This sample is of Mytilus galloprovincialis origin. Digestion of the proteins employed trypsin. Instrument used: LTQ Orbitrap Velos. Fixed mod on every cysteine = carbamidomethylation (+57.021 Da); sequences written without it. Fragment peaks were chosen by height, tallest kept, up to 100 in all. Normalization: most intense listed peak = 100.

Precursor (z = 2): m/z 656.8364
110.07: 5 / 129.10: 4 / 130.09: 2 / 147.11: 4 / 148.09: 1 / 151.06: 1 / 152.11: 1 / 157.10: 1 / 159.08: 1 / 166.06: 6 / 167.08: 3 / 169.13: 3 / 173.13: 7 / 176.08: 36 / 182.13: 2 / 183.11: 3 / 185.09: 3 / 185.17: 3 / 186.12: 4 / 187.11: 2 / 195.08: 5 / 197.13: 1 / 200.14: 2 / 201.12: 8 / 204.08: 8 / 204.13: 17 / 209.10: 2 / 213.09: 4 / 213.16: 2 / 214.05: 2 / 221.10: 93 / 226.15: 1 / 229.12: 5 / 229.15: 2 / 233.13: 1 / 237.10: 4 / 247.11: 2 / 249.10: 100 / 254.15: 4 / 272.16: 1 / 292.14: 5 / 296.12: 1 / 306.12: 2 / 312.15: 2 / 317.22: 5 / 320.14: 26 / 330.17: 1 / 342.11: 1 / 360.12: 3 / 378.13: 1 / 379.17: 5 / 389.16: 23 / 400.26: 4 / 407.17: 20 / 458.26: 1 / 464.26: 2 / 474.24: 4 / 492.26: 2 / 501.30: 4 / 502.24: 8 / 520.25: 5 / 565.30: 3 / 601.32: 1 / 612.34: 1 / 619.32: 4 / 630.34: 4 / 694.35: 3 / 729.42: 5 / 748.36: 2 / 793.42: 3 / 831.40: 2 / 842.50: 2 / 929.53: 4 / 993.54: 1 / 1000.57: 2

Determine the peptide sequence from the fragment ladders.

The precursor's neutral mass is 1311.658 Da, given m/z 656.8364 and charge 2+.

From a start of water plus a proton (19.018), the y ions read from the C-terminal end:
y1 147.11: +128.09 = K
y2 204.13: +57.02 = G
y3 317.22: +113.09 = L/I
y4 464.26: +147.04 = M(+15.99)
y5 565.30: +101.04 = T
y6 694.35: +129.05 = E
y7 793.42: +99.07 = V
y9 993.54: +200.12 = a gap (could be L/I + S, or T + V, in either order)
Between the last y ion and the whole peptide (MH+): 319.13 = an unread stretch

b ladder as read from the N-terminus, with a proton (1.007) as the base:
b2 249.10: +248.09 = a gap (could be M(+15.99) + T, in either order)
b3 320.14: +71.04 = A
b4 407.17: +87.03 = S
b5 520.25: +113.08 = L/I
b6 619.32: +99.07 = V
b7 748.36: +129.04 = E

Combined: <gap 248.09>ASLVETM[Oxidation]LGK. These steps give only the mass of each gap. Mass does not tell L from I, so L stands for either.

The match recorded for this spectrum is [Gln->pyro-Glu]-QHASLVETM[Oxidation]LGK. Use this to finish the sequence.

The gap of 248.09 is [Gln->pyro-Glu]-QH, calculated 248.091.
Its calculated mass is 1311.649 Da, and the precursor gives 1311.658.

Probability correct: 99%
Peaks accounted for: 110.07 immonium H, 129.10 y1-H2O+, 130.09 y1-NH3+, 147.11 y1+, 159.08 int(AS), 173.13 int(SL-CO), 183.11 int(SL-H2O), 185.17 int(LV-CO), 186.12 y2-H2O+, 187.11 y2-NH3+, 201.12 int(SL), 204.13 y2+, 209.10 int(HA), 213.16 int(LV), 221.10 a2+, 229.12 int(VE), 249.10 b2+, 254.15 int(ASL-H2O), 272.16 int(ASL), 292.14 a3+, 312.15 int(VET-H2O), 317.22 y3+, 320.14 b3+, 330.17 int(VET), 360.12 int(ETM[Oxidation]-H2O), 378.13 int(ETM[Oxidation]), 379.17 a4+, 389.16 b4-H2O+, 400.26 y4-CH4SO+, 407.17 b4+, 464.26 y4+, 492.26 a5+, 501.30 y5-CH4SO+, 502.24 b5-H2O+, 520.25 b5+, 565.30 y5+, 601.32 y11++, 619.32 b6+, 630.34 y6-CH4SO+, 694.35 y6+, 729.42 y7-CH4SO+, 748.36 b7+, 793.42 y7+, 831.40 b8-H2O+, 842.50 y8-CH4SO+, 929.53 y9-CH4SO+, 993.54 y9+, 1000.57 y10-CH4SO+